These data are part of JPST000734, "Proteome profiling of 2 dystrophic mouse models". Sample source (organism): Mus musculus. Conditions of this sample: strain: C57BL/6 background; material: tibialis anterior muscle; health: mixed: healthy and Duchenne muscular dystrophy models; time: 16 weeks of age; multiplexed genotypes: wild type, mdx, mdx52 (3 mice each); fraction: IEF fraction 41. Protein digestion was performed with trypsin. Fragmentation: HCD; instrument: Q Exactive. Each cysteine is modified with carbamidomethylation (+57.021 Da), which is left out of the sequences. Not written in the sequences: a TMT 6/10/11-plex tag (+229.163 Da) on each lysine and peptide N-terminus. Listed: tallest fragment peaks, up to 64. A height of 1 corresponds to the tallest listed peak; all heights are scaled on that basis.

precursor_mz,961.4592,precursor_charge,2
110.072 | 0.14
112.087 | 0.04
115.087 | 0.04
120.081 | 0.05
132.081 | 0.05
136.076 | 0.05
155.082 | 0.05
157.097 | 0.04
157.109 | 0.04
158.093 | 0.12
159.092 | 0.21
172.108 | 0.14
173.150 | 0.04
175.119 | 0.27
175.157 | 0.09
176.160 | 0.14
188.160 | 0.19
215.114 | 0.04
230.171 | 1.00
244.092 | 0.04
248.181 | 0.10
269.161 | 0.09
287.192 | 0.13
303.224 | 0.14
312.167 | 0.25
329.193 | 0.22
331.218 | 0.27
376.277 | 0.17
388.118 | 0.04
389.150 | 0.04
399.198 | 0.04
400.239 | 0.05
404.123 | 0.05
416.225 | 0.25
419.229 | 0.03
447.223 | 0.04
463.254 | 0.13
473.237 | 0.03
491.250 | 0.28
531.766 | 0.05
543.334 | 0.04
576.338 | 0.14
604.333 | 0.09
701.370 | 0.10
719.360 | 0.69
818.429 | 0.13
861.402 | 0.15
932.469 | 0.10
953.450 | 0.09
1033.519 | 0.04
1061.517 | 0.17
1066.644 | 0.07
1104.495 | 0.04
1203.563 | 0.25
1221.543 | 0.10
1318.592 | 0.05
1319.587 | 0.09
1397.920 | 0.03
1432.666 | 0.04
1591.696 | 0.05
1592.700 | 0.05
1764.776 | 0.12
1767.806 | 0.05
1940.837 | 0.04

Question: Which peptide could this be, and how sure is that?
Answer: TCIDVNECWVSPGR, confident, 99%

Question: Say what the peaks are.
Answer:
- 112.087: imm(R-NH3)
- 155.082: internal-PG
- 157.109: y1-H2O
- 158.093: y1-NH3
- 159.092: imm(W)
- 175.119: y1
- 215.114: y2-NH3
- 230.171: tag ion
- 244.092: internal-NE
- 303.224: a1
- 312.167: y3-NH3
- 329.193: y3
- 331.218: b1
- 389.150: internal-CID
- 399.198: y4-NH3
- 404.123: internal-NEC
- 416.225: y4
- 463.254: a2
- 473.237: b2-H2O
- 491.250: b2
- 576.338: a3
- 604.333: b3
- 701.370: y6
- 719.360: b4
- 818.429: b5
- 861.402: y7
- 932.469: b6
- 1033.519: a7
- 1061.517: b7
- 1104.495: y9
- 1203.563: y10
- 1221.543: b8
- 1318.592: y11
- 1319.587: y11 isotope
- 1591.696: y13
- 1592.700: y13 isotope